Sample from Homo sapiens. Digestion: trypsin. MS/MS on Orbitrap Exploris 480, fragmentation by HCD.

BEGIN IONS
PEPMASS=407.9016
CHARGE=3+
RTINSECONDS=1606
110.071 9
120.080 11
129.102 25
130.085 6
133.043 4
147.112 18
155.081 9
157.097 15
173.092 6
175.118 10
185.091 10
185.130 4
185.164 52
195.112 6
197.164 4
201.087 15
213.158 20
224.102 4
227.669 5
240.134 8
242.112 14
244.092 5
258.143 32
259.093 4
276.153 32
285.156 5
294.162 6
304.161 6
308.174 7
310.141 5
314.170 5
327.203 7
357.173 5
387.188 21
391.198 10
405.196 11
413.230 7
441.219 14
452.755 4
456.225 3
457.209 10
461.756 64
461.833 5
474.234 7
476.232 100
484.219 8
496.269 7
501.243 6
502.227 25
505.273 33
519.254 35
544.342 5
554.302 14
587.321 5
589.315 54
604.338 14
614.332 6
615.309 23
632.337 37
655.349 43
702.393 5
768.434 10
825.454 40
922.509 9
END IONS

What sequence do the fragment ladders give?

Since the precursor at m/z 407.9016 has charge 3+, its neutral mass is 1220.683 Da.

Here is the y series, read from the C-terminus and starting from water plus a proton (19.018):
y1 175.118: +156.100 = R
y2 304.161: +129.043 = E
y3 441.219: +137.058 = H
y4 554.302: +113.083 = L/I
y5 655.349: +101.047 = T
y6 768.434: +113.085 = L/I
y7 825.454: +57.020 = G
y8 922.509: +97.055 = P
MH+ - last y ion: 299.18 = a gap that may be L/I + W (this step gives no order)

That gives [299.18 Da]PGLTLHER; these steps do not settle the rest. L stands for leucine or isoleucine, which have the same mass.

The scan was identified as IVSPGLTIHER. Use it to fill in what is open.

299.18 = IVS (calculated 299.185)
Its calculated mass is 1220.688 Da, and the precursor gives 1220.683.

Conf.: almost certain, 99%
Fragment assignments: y1 +R at 175.118; y2 +E at 304.161; y3 +H at 441.219; y4 +I at 554.302; y5 +T at 655.349; y6 +L at 768.434; y7 +G at 825.454; y7++ at 413.230; y8 +P at 922.509; y8++ at 461.756; y8+++ at 308.174; y9++ +S at 505.273; b2 +IV at 213.158; y8-H2O++ at 452.755; y9-H2O++ at 496.269; a2 at 185.164; internal-SPG-H2O at 224.102; internal-SPG at 242.112; H immonium at 110.071